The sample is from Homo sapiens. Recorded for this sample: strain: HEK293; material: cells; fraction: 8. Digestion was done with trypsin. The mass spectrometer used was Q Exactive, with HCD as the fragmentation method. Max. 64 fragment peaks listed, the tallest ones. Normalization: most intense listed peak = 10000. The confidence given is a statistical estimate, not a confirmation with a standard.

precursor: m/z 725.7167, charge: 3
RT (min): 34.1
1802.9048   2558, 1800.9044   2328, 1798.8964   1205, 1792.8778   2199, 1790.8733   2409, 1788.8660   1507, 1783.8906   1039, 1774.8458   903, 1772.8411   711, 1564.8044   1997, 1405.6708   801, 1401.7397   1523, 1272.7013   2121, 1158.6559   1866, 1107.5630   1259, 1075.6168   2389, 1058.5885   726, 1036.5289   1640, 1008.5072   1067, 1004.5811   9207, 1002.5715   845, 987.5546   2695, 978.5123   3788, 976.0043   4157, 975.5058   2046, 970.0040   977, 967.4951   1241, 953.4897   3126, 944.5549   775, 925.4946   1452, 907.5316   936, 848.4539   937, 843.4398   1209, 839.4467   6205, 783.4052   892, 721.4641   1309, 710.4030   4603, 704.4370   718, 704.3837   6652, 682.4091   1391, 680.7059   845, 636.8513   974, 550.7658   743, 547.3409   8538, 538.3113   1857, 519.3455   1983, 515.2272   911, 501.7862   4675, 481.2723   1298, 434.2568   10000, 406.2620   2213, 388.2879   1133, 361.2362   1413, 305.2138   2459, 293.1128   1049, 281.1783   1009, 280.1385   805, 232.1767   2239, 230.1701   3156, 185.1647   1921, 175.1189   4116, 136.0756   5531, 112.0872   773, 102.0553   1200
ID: [+304.2071]-EIYENM[+15.9949]APGENK[+304.2071]R 99%
Elemental formula: C81[13C]14H153N21[15N]4O30S; Monoisotopic mass: 2174.1287 Da; Matched intensity: 64%; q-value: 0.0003; Precursor neutral mass: 2174.128 Da; Residues whose order the peaks leave open: G9-E10, N11-K12
Peak annotations:
1802.9048   2558 [unknown], 1800.9044   2328 [unknown], 1798.8964   1205 [unknown], 1792.8778   2199 [unknown], 1790.8733   2409 [unknown], 1788.8660   1507 [unknown], 1783.8906   1039 [unknown], 1774.8458   903 [unknown], 1772.8411   711 [unknown], 1564.8044   1997 [y11-CH4SO], 1405.6708   801 [unknown], 1401.7397   1523 [y10-CH4SO], 1272.7013   2121 [y9-CH4SO], 1158.6559   1866 [y8-CH4SO], 1107.5630   1259 [b7-CH4SO], 1075.6168   2389 [y7], 1058.5885   726 [y7-NH3], 1036.5289   1640 [b6-CH4SO], 1008.5072   1067 [unknown], 1004.5811   9207 [y6], 1002.5715   845 [unknown], 987.5546   2695 [y6-NH3], 978.5123   3788 [unknown], 976.0043   4157 [unknown], 975.5058   2046 [unknown], 970.0040   977 [unknown], 967.4951   1241 [unknown], 953.4897   3126 [b5], 944.5549   775 [unknown], 925.4946   1452 [a5], 907.5316   936 [y5], 848.4539   937 [unknown], 843.4398   1209 [unknown], 839.4467   6205 [b4], 783.4052   892 [unknown], 721.4641   1309 [y3], 710.4030   4603 [b3], 704.4370   718 [y3-NH3], 704.3837   6652 [p-CH4SO 3+], 682.4091   1391 [a3], 680.7059   845 [unknown], 636.8513   974 [unknown], 550.7658   743 [unknown], 547.3409   8538 [b2], 538.3113   1857 [y7 2+], 519.3455   1983 [a2], 515.2272   911 [unknown], 501.7862   4675 [unknown], 481.2723   1298 [unknown], 434.2568   10000 [b1], 406.2620   2213 [a1], 388.2879   1133 [unknown], 361.2362   1413 [y3 2+], 305.2138   2459 [whole tag], 293.1128   1049 [internal-YE], 281.1783   1009 [unknown], 280.1385   805 [unknown], 232.1767   2239 [unknown], 230.1701   3156 [unknown], 185.1647   1921 [unknown], 175.1189   4116 [y1], 136.0756   5531 [immonium Y], 112.0872   773 [immonium R-NH3], 102.0553   1200 [immonium E]